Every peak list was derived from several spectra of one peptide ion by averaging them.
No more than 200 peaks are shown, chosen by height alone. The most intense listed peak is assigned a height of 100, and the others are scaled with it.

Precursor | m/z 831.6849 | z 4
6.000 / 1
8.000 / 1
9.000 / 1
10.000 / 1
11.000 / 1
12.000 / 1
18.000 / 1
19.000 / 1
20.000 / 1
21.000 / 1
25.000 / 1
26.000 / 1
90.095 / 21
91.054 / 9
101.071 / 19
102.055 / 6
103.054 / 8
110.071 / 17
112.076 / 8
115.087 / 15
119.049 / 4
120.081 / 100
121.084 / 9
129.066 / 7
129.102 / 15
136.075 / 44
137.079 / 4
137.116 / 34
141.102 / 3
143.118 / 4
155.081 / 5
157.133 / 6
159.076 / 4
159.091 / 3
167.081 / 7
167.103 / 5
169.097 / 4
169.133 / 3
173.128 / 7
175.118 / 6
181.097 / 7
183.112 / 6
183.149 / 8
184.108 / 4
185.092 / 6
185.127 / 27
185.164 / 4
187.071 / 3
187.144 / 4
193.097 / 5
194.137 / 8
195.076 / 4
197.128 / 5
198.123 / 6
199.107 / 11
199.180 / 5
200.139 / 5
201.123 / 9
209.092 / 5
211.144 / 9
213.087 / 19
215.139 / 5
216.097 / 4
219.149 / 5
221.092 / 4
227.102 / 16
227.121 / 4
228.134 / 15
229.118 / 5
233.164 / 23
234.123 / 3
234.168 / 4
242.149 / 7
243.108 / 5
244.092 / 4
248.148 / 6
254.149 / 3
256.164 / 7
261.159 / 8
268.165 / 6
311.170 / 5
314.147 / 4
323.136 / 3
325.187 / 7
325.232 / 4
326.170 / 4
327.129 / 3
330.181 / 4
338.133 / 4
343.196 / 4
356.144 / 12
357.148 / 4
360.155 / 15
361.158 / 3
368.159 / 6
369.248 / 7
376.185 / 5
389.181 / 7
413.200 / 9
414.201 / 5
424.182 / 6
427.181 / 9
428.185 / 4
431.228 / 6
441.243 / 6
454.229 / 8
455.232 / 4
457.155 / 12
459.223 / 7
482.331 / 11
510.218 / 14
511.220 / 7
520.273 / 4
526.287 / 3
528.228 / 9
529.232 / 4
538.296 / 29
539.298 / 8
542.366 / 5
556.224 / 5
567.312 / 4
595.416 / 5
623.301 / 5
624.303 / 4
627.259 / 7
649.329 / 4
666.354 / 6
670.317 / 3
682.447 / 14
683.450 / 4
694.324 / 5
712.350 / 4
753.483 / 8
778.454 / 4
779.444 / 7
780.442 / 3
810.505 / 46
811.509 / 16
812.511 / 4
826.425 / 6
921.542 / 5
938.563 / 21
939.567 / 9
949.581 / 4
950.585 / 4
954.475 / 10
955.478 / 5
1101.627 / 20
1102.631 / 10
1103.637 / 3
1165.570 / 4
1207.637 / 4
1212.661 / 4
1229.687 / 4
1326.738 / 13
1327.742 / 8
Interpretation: FLDEK(+8.01)GQQPNPDFVLNFPQYQGASILLAR(+10.01)
P(correct): 99%
Formula: C140[13C]12H229N33[15N]6O44
Calculated monoisotopic mass: 3322.7105 Da
Share of listed intensity explained: 44%
Bonds covered: 16 of 28
Protein: 3-isopropylmalate dehydratase small subunit (leuD, P30126)
Species: Escherichia coli
Residues whose order the peaks leave open: F1-L2, E4-Q8, P9-N10, P11-F17
Explained peaks:
- 120.081: immonium F
- 810.505: y8
- 136.075: immonium Y
- 185.127: y1
- 233.164: a2
- 938.563: y9
- 1101.627: y10
- 101.071: immonium Q
- 811.509: y8 isotope
- 360.155: PDF internal
- 682.447: y6
- 1326.738: y12
- 482.331: y4
- 1102.631: y10 isotope
- 954.475: b8
- 121.084: immonium F isotope
- 939.567: y9 isotope
- 261.159: b2
- 1327.742: y12 isotope
- 753.483: y7
- 369.248: y3
- 459.223: PDFV internal
- 256.164: y2
- 389.181: PQY internal
- 424.182: PNPD internal
- 102.055: immonium E
- 921.542: y9-NH3
- 376.185: b3
- 595.416: y5
- 623.301: b11-NH3++
- 955.478: b8 isotope
- 1229.687: y11
- 137.079: immonium Y isotope
- 1165.570: b10
- 216.097: GAS internal
- 683.450: y6 isotope
- 1212.661: y11-NH3
- 314.147: GQQ internal
- 234.168: a2 isotope
- 812.511: y8 2nd isotope
- 670.317: PNPDFV internal
- 361.158: PDF internal isotope
- 327.129: NPD internal
- 1103.637: y10 2nd isotope

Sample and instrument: The sample analysed here came from Escherichia coli. Fragmentation by HCD.